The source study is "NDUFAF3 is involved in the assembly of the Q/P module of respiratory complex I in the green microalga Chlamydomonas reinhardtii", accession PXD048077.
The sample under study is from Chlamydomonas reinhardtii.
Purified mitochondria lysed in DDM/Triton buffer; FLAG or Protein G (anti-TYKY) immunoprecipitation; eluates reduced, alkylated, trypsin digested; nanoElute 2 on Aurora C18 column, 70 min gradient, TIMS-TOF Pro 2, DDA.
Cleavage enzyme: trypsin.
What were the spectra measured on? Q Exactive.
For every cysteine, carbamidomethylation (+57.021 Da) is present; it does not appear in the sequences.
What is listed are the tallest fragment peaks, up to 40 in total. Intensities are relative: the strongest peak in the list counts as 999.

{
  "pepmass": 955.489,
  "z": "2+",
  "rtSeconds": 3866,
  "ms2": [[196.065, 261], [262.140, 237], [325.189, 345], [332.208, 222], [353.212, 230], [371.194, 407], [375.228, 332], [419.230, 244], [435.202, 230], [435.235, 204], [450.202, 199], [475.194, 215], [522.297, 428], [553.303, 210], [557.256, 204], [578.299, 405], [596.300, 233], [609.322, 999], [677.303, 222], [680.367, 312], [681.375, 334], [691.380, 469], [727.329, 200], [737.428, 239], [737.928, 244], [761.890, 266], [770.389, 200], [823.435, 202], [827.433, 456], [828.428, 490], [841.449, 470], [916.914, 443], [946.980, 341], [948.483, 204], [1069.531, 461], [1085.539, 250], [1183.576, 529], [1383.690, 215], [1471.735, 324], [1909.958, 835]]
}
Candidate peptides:
1. EQIK(+27.99)SLNNQFASFIDK (prob. 0.90)
Formula: C85H132N22O28 | Calculated mass: 1908.9581 Da | Taxon: Homo sapiens
Peaks accounted for: 262.140 = y2, 371.194 = b3, 375.228 = y3, 419.230 = internal-ASFI, 522.297 = y4, 596.300 = b5-H2O, 609.322 = y5, 680.367 = y6, 761.890 = y13-NH3(2+), 770.389 = y13(2+), 823.435 = b7-H2O, 827.433 = y7, 841.449 = b7, 946.980 = prec-NH3(2+), 1069.531 = y9, 1183.576 = y10, 1383.690 = y12